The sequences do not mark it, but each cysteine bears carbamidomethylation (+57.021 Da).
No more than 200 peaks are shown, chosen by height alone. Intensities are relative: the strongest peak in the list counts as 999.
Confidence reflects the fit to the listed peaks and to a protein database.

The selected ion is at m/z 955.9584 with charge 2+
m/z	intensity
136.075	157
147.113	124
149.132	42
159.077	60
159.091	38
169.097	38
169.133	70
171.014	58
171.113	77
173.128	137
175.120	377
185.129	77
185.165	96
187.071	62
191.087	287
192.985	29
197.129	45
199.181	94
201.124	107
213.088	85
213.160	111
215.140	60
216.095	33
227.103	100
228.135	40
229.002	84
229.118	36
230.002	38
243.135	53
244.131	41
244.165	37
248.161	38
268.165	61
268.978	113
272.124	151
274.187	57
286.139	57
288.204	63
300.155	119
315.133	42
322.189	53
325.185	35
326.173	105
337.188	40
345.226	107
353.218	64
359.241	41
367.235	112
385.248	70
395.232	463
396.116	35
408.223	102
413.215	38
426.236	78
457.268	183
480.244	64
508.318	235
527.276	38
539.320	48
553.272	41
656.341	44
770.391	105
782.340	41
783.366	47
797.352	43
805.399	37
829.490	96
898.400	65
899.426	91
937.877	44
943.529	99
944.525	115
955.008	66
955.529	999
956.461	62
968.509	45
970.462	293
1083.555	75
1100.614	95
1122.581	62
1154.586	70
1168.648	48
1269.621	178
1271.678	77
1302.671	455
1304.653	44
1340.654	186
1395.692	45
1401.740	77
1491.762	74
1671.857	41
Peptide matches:
- DGVGELADAIAENFGSFAK | 99%
Modified residues: none
Formula: C84H127N21O30
Error: -1.8 ppm
Intensity explained: 16%
Backbone bonds with an ion: 10 of 18
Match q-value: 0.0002
Protein: Superoxide dismutase (sodF1, A0ABY3Z643)
Measured neutral mass: 1909.902 Da
Matched peaks:
y9: 970.462
y13: 1340.654
y12: 1269.621
b3: 272.124
y1: 147.113
y2-NH3: 201.124
y7: 770.391
y8: 899.426
y10: 1083.555
y11: 1154.586
y6: 656.341
a3: 244.131

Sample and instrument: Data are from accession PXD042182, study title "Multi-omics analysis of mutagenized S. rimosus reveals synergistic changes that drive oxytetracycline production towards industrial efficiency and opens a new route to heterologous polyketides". This one is from Streptomyces rimosus subsp. rimosus. Recorded for this sample: material: cells. Enzyme used for proteolysis: trypsin. The instrument in this experiment was Q Exactive HF. Fragments with a clear isotope pattern were recalculated as singly charged ions.